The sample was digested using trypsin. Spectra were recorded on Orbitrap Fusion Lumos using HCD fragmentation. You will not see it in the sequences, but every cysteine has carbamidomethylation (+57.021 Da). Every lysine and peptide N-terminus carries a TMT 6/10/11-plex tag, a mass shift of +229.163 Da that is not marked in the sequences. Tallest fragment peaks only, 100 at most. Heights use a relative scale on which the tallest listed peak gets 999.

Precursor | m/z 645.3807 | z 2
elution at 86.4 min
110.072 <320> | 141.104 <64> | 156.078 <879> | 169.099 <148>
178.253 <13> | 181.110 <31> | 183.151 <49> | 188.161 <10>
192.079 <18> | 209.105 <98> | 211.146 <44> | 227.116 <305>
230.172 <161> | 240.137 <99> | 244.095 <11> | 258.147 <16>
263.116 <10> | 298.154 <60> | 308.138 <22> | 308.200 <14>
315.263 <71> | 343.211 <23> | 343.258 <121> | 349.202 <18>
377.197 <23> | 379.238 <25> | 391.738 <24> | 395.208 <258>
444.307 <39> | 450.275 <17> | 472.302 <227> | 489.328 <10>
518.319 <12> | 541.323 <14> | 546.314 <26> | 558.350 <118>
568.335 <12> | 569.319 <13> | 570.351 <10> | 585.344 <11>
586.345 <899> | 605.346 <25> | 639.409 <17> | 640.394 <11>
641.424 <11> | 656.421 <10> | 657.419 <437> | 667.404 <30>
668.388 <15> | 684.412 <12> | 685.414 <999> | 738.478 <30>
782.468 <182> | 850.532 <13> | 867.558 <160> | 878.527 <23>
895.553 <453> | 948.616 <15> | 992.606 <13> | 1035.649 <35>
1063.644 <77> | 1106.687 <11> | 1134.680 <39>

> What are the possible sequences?
LENVPLPAAH 99%

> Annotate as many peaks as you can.
110.072 [imm H], 141.104 [int. PA-CO], 156.078 [y1], 169.099 [int. PA], 183.151 [int. PL-CO], 209.105 [y2-H2O], 211.146 [int. PL], 227.116 [y2], 230.172 [intact tag], 240.137 [int. PAA], 244.095 [int. EN], 298.154 [y3], 308.200 [int. PLP], 315.263 [a1], 343.258 [b1], 377.197 [y4-H2O], 379.238 [int. PLPA], 395.208 [y4], 444.307 [a2], 450.275 [int. PLPAA], 472.302 [b2], 558.350 [a3], 568.335 [b3-H2O], 569.319 [b3-NH3], 586.345 [b3], 605.346 [y6], 657.419 [a4], 667.404 [b4-H2O], 668.388 [b4-NH3], 685.414 [b4], 782.468 [b5], 867.558 [a6], 878.527 [b6-NH3], 895.553 [b6], 992.606 [b7], 1035.649 [a8], 1063.644 [b8], 1106.687 [a9], 1134.680 [b9]